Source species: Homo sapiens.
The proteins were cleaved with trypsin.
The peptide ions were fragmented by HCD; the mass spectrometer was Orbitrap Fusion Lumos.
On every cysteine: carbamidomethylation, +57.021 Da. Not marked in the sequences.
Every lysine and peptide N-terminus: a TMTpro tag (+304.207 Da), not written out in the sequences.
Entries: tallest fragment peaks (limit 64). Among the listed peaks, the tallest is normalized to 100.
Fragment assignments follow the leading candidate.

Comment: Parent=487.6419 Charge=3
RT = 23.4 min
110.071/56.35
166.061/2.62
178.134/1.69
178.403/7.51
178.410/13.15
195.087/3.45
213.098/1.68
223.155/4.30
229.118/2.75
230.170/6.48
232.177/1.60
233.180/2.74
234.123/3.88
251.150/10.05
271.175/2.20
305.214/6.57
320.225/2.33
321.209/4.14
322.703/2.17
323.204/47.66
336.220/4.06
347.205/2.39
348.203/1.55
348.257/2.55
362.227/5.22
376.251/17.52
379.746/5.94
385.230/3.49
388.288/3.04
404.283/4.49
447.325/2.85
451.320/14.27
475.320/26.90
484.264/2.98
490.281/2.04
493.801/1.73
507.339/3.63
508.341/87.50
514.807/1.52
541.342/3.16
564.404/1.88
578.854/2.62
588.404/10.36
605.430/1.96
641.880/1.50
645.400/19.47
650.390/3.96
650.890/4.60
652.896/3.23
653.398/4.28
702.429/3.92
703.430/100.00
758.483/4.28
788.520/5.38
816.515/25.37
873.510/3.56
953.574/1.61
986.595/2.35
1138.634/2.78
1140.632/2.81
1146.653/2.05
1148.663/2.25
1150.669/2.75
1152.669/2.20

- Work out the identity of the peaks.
  451.320  y1 +K
508.341  y2 +G
645.400  y3 +H
323.204  y3++
758.483  y4 +L
379.746  y4++
873.510  y5 +D
986.595  y6 +L
493.801  y6++
376.251  b1 +A
475.320  b2 +V
588.404  b3 +L
703.430  b4 +D
816.515  b5 +L
953.574  b6 +H
348.257  a1
447.325  a2
788.520  a5
195.087  internal HG
223.155  internal LH-CO
229.118  internal LD
251.150  internal LH
110.071  immonium H
305.214  whole tag

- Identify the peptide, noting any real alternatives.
  AVLDLHGK (99%)